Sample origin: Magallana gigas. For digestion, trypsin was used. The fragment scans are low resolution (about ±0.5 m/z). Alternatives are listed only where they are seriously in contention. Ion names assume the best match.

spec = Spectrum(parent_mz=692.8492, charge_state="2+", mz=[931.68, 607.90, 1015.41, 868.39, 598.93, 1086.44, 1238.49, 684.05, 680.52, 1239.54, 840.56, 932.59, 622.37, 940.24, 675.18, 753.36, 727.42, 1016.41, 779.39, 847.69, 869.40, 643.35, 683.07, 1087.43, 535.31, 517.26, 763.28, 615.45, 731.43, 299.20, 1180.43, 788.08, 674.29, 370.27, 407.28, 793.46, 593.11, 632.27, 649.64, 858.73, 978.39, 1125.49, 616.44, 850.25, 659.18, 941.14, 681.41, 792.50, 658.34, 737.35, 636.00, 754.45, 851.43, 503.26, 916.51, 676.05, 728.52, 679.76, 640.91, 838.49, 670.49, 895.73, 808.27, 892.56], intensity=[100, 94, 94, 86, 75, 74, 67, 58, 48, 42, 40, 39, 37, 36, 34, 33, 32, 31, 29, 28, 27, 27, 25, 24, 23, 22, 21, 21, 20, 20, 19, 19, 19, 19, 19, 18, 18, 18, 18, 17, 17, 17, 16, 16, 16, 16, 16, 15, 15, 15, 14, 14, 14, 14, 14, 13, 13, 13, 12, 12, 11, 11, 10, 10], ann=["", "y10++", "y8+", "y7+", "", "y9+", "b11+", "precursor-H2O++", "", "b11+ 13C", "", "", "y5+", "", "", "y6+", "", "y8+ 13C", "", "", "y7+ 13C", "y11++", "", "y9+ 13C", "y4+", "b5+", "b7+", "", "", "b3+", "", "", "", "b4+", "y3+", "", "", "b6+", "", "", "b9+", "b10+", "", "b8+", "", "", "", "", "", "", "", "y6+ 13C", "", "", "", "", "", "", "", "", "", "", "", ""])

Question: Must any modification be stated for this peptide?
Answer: No modifications to list.

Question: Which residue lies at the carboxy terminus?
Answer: Lysine, symbol K.

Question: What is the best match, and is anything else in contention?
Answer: VAQAFDMSQFIK
Reliability: confident